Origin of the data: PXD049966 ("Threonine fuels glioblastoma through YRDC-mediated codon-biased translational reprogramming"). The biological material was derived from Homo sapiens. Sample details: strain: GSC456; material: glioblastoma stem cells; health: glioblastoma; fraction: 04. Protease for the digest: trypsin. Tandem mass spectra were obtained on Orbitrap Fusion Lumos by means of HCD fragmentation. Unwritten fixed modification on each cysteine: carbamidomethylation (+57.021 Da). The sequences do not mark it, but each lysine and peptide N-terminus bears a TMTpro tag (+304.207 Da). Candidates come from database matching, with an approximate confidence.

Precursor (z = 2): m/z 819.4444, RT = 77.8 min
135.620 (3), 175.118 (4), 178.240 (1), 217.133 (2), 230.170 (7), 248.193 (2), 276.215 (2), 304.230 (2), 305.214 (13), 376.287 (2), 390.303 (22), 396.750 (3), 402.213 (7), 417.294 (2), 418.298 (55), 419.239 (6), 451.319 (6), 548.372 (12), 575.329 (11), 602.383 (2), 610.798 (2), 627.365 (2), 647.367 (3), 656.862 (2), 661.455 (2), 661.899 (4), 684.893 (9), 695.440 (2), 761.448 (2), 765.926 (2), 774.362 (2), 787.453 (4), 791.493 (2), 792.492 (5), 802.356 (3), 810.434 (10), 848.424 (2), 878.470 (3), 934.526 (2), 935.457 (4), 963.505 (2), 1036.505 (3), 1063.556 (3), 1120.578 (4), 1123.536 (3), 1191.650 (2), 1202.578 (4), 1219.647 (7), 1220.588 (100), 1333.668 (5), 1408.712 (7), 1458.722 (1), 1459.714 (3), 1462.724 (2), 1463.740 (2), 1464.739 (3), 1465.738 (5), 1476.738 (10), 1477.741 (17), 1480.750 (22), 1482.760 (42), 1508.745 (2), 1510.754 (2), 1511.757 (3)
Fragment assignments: 175.118: y1; 305.214: cleaved tag; 390.303: a1; 402.213: y3-NH3; 418.298: b1; 419.239: y3; 575.329: y5; 602.383: b3; 610.798: y12++; 810.434: prec-H2O++; 848.424: y8; 935.457: y9; 1036.505: y10; 1063.556: b8; 1120.578: b9; 1123.536: y11; 1191.650: a10; 1202.578: y12-H2O; 1219.647: b10; 1220.588: y12
Proposed peptide: LPSTSGSEGVPFR (near certain)
Mods: only the fixed ones
Molecular formula: C66[13C]7H117N17[15N]2O23
Precursor mass error: -0.2 ppm
Explained intensity: 55%
Backbone bonds with an ion: 9 of 12
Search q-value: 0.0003
Source protein: Ephrin type-A receptor 2 (EPHA2, P29317)
Protein positions: 895-907
Species: Homo sapiens
Precursor neutral mass: 1636.874 Da